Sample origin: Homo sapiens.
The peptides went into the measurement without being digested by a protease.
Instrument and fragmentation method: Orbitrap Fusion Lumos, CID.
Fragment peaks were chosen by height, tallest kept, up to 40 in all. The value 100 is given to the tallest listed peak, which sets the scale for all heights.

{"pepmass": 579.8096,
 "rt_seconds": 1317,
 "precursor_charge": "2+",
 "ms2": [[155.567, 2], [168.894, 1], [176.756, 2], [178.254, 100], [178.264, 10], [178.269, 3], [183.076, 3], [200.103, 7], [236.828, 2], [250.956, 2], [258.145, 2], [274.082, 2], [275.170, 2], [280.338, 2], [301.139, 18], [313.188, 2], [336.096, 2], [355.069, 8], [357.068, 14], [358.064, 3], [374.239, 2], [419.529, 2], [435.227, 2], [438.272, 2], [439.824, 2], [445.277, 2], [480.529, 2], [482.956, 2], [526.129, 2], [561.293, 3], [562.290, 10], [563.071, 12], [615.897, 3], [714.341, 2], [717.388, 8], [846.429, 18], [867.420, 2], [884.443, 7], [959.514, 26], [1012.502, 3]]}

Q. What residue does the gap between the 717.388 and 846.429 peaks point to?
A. Between the peaks lies a gap of 129.041, matching glutamate (E), for which the residue mass is 129.043.

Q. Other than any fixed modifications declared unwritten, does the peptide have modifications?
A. No, nothing to report.

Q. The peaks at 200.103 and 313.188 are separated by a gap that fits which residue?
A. Gap 113.085: leucine or isoleucine (L/I), residue mass 113.084.

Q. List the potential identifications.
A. AQIENSAAVQK
Chance of being right: 99%
Other possibilities: none close

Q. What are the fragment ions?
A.
ion	m/z
y(2)	275.170
y(3)	374.239
y(4)	445.277
y(7)	717.388
y(8)	846.429
y(9)	959.514
b(2)	200.103
b(3)	313.188
b(7)	714.341
b(9)	884.443
b(10)	1012.502
y(2)-NH3	258.145
b(2)-NH3	183.076
b(9)-NH3	867.420

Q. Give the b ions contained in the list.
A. b2, b3, b7, b9 and b10.